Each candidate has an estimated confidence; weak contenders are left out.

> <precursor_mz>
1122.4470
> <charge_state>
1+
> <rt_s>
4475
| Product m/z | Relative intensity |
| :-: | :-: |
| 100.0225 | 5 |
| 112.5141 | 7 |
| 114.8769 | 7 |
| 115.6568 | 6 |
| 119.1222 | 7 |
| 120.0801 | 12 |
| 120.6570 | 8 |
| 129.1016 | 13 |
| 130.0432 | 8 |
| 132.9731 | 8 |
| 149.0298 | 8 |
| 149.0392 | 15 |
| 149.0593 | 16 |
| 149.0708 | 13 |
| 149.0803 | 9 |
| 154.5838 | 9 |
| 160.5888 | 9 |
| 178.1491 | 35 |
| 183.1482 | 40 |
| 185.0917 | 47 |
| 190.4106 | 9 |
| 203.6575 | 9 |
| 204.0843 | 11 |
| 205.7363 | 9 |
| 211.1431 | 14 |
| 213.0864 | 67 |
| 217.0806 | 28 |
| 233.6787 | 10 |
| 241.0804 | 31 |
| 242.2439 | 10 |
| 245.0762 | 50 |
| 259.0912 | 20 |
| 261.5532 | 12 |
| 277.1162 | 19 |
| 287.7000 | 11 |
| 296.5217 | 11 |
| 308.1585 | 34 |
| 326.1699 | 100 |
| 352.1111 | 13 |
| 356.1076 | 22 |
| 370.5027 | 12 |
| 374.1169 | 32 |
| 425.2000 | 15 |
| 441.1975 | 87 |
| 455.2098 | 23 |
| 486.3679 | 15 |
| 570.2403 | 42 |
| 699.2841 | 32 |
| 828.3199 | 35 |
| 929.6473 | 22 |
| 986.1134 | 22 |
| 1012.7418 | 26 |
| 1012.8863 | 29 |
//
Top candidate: DPIDEEEEF
How sure: confident
Modified residues: none; Chemical formula: C48H67N9O22; Monoisotopic mass: 1121.4401 Da; Explained intensity: 45%; Bonds covered: 6 of 8; Protein match: PH-interacting protein (PHIP, Q8WWQ0); Protein positions: 1748-1756; Precursor neutral mass: 1121.440 Da; Stretches of unproven order: D1-P2, E8-F9
Peak annotations:
mz,ion
213.0864,b2
326.1699,b3
441.1975,b4
570.2403,b5
699.2841,b6
828.3199,b7
277.1162,y2-H2O
185.0917,a2
356.1076,internal DEE-H2O
374.1169,internal DEE
455.2098,internal PIDE
120.0801,F immonium

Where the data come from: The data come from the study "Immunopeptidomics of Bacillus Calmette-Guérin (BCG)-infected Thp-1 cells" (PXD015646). Sample conditions: organism: Homo sapiens infected with Mycobacterium bovis BCG; strain: THP-1; material: macrophage-like cells (PMA-differentiated); treatment: infection with BCG-GFP; extract: HLA class I-bound peptides (W6/32 immunoprecipitation); fraction: pooled odd HPLC fractions. No enzymatic digestion preceded the measurement of these peptides. Spectra were acquired on Orbitrap Fusion Lumos.